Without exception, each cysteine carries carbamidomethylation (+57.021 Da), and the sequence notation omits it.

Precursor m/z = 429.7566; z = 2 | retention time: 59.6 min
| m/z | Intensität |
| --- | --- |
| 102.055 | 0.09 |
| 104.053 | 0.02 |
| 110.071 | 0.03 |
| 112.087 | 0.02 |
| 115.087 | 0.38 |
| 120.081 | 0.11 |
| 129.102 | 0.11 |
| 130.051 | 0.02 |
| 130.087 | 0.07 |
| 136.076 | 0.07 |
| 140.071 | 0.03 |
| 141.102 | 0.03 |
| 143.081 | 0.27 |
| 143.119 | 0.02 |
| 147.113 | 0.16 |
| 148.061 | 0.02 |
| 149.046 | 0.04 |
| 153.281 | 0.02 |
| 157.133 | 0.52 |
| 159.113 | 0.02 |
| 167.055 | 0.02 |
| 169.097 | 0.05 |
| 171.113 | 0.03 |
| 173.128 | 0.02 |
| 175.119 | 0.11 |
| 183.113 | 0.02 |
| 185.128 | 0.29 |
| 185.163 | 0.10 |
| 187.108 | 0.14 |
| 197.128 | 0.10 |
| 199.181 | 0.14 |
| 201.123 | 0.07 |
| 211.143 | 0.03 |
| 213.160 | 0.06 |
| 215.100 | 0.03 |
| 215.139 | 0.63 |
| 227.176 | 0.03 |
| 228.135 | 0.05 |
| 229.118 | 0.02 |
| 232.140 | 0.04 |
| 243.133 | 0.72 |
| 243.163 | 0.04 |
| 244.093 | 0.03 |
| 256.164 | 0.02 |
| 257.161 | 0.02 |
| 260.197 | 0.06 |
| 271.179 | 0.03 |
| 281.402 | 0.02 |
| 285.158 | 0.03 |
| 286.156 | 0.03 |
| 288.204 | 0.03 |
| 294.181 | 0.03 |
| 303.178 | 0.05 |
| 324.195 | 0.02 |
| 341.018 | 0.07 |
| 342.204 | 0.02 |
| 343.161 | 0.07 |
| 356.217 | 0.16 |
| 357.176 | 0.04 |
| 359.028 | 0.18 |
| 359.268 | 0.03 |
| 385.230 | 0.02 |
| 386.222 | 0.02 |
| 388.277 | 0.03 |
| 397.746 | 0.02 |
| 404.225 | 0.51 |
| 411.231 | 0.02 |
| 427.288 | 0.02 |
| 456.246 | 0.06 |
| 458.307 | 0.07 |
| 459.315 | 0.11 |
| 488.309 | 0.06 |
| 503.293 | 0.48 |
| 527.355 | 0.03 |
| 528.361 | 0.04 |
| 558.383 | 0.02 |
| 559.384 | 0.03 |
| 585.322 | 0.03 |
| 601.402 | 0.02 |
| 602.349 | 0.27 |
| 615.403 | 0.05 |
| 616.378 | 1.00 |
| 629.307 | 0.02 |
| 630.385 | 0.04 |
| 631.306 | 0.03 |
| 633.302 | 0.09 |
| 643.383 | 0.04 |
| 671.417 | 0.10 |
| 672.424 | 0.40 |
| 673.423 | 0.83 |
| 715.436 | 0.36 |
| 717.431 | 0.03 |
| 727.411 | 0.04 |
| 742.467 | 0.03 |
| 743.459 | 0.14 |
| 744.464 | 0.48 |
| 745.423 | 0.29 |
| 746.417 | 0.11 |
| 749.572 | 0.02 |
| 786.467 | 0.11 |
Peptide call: LELVTAGR
Match probability: 0.99
Mods: none
Calculated monoisotopic mass: 857.4971 Da
Precursor error: +1.8 ppm
Intensity explained: 35%
Order not fixed by the main ion series: none
Fragment matches: 102.06 imm(E); 112.09 imm(R-NH3); 175.12 y1; 215.14 a2; 232.14 y2; 243.13 b2; 303.18 y3; 342.20 internal ELV; 356.22 b3; 404.23 y4; 503.29 y5; 616.38 y6; 727.41 y7-H2O; 745.42 y7

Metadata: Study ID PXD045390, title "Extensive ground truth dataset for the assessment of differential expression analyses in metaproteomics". Digestion enzyme: trypsin. Note that the data were acquired on Orbitrap Exploris 480 with HCD fragmentation.